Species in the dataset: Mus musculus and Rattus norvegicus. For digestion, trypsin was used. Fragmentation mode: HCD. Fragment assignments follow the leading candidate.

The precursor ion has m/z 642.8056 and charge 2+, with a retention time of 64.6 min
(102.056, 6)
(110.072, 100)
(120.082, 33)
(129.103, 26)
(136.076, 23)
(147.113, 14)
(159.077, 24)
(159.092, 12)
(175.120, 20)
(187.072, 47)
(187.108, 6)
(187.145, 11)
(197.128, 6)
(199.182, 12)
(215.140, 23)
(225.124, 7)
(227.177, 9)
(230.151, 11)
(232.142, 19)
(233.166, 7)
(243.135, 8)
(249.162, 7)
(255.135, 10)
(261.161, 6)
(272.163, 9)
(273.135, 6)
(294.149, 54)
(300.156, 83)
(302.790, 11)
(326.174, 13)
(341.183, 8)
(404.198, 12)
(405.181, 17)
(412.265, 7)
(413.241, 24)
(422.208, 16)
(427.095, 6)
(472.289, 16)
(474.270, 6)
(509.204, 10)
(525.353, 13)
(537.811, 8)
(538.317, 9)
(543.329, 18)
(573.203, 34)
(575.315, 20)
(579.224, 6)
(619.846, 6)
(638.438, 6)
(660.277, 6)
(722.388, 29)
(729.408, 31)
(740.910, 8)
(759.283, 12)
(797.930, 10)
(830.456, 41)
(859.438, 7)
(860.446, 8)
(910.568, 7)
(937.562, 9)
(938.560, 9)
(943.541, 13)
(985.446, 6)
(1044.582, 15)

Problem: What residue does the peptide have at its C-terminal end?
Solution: Lysine, K.

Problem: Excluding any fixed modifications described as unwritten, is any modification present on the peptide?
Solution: Affirmative: trioxidation on C7 and oxidation on M9.

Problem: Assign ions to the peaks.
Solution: 147.113: y1; 294.149: y2; 422.208: y3; 573.203: y4; 759.283: y5; 985.446: y7; 187.072: b2; 300.156: b3; 413.241: b4; 129.103: y1-18; 230.151: y2-64; 404.198: y3-18; 405.181: y3-17; 509.204: y4-64; 159.077: a2; 272.163: a3; 427.095: C(triox)QM(ox) internal; 579.224: LWC(triox)Q internal; 159.092: imm(W)

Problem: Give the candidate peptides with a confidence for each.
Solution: DALLLWC(triox)QM(ox)K [0.90]

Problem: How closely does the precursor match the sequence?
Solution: The calculated value is m/z 642.8018, and the resulting error is +6.0 ppm.

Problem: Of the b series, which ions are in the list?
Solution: b2, b3 and b4.

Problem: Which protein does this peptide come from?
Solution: Spectrin beta chain, erythrocytic (Sptb, P15508, Mus musculus), residues 177 to 186 (shared; other genes: 8).